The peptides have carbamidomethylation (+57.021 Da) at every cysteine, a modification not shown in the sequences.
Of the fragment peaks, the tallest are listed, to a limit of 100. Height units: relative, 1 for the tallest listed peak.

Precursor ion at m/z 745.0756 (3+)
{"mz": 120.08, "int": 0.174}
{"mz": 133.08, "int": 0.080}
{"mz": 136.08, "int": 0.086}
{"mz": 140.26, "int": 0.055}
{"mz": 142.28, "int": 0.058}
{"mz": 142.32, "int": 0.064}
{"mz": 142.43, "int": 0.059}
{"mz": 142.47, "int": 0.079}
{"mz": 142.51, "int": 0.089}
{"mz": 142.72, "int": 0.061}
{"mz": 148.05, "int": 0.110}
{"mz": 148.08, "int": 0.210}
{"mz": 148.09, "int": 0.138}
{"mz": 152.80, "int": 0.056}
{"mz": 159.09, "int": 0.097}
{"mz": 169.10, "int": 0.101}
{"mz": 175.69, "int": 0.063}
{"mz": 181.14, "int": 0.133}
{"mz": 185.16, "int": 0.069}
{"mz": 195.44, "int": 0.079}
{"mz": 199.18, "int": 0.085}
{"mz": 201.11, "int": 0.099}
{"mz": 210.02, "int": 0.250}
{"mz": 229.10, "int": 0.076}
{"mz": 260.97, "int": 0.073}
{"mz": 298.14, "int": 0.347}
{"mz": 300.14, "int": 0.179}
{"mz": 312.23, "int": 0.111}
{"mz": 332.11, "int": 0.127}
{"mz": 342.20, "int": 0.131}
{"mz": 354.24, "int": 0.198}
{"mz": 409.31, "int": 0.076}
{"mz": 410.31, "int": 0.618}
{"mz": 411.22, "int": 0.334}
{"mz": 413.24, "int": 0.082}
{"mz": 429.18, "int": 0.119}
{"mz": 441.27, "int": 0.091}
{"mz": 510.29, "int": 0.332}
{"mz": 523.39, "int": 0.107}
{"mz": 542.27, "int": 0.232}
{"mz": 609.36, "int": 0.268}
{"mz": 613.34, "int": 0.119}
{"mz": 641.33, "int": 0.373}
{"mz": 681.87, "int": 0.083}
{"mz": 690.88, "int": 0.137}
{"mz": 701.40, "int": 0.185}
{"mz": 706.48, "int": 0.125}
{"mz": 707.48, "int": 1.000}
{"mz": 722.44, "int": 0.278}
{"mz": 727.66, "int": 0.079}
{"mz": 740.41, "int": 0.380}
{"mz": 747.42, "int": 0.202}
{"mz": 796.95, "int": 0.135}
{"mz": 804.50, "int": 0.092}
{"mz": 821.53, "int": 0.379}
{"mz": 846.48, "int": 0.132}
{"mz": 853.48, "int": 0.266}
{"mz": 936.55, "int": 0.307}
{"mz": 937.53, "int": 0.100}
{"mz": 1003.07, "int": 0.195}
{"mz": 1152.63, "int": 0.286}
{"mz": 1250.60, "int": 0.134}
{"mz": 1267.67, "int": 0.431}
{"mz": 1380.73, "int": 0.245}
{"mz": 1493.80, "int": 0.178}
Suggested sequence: MPAEIVVLLDSEDNPSLPK(+4)R(+6) [very high, 99%]
Modified residues: a SILAC label on K19 and a heavy SILAC label on R20 | Elemental formula: C91[13C]6H159[2H]4N25O32S | Calculated monoisotopic mass: 2232.2069 Da | Intensity explained: 72% | Cleavages seen: 16 of 19 | Taxon: Homo sapiens
Peak labels:
181.14 → y1 +R(+6)
410.31 → y3 +PK(+4)
523.39 → y4 +L
707.48 → y6 +PS
354.24 → y6²⁺
821.53 → y7 +N
936.55 → y8 +D
1152.63 → y10 +SE
1267.67 → y11 +D
1380.73 → y12 +L
690.88 → y12²⁺
1493.80 → y13 +L
747.42 → y13²⁺
796.95 → y14²⁺ +V
846.48 → y15²⁺ +V
1003.07 → y18²⁺ +AEI
701.40 → y19³⁺ +P
229.10 → b2 +MP
300.14 → b3 +A
429.18 → b4 +E
542.27 → b5 +I
641.33 → b6 +V
740.41 → b7 +V
853.48 → b8 +L
804.50 → y7-NH3
681.87 → y12-H2O²⁺
201.11 → a2
613.34 → a6
169.10 → int. PA
298.14 → int. PAE
312.23 → int. IVV
332.11 → int. DSE
342.20 → int. EIV
441.27 → int. EIVV
510.29 → int. PAEIV
609.36 → int. PAEIVV

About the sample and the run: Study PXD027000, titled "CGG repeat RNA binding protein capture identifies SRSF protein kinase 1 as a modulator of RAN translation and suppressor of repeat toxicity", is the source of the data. Sample: Homo sapiens. Sample conditions: strain: HEK293T; material: cells; extract: FLAG pull-down of PP7-tagged RNA. Peptides were generated by digestion with trypsin. These are HCD spectra acquired on Orbitrap Fusion.